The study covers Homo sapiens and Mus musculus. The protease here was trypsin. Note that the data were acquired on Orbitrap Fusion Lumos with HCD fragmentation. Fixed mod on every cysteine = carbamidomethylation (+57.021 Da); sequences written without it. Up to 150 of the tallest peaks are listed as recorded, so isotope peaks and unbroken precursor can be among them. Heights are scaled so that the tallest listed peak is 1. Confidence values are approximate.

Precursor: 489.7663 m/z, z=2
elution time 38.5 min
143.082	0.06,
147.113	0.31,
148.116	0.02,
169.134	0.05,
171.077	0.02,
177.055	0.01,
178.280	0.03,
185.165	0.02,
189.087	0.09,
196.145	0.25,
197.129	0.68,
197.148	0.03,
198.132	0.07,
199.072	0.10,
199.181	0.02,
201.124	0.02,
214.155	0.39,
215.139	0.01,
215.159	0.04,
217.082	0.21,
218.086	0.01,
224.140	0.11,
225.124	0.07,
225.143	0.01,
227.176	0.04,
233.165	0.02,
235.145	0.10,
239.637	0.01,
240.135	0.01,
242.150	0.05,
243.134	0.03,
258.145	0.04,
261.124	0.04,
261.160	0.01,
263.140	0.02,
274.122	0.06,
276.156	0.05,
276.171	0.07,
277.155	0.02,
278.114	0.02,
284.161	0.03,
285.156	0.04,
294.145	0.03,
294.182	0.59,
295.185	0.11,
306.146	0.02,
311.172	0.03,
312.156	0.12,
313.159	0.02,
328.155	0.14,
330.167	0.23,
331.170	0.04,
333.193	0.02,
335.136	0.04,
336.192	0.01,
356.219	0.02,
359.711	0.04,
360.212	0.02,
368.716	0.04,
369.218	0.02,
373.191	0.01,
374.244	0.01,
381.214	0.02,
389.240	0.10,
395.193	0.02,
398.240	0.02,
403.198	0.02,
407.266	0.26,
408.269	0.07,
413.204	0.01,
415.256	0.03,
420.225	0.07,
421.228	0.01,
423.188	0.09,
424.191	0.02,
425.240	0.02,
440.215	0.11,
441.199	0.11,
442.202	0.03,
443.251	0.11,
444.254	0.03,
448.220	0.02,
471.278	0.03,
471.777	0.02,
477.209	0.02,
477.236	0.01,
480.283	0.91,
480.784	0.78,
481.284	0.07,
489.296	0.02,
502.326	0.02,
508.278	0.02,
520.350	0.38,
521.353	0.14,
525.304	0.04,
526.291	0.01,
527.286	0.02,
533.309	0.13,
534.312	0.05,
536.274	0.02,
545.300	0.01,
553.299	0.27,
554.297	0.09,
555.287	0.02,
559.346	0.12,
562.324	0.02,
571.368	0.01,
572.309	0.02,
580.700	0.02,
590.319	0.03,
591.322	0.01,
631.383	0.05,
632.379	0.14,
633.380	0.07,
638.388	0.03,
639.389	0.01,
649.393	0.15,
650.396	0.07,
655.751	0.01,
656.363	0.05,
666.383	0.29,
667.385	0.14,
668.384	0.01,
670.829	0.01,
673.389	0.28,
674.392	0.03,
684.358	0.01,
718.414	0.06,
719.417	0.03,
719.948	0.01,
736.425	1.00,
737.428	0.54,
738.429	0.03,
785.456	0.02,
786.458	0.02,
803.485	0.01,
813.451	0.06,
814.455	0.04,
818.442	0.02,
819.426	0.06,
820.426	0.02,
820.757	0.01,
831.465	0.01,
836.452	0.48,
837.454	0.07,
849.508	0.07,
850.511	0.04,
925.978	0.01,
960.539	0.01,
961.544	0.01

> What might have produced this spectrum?
- [Carbamyl]-VYNGILEK - probable, 90%

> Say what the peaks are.
836.452 -> y7, 147.113 -> y1, 673.389 -> y6, 559.346 -> y5, 389.240 -> y3, 837.454 -> y7 iso1, 143.082 -> b1, 819.426 -> y7-NH3, 656.363 -> y6-NH3, 276.156 -> y2, 258.145 -> y2-H2O, 674.392 -> y6 iso1, 818.442 -> y7-H2O, 148.116 -> y1 iso1, 477.209 -> b4, 306.146 -> b2, 820.426 -> y7-NH3 iso1, 502.326 -> y4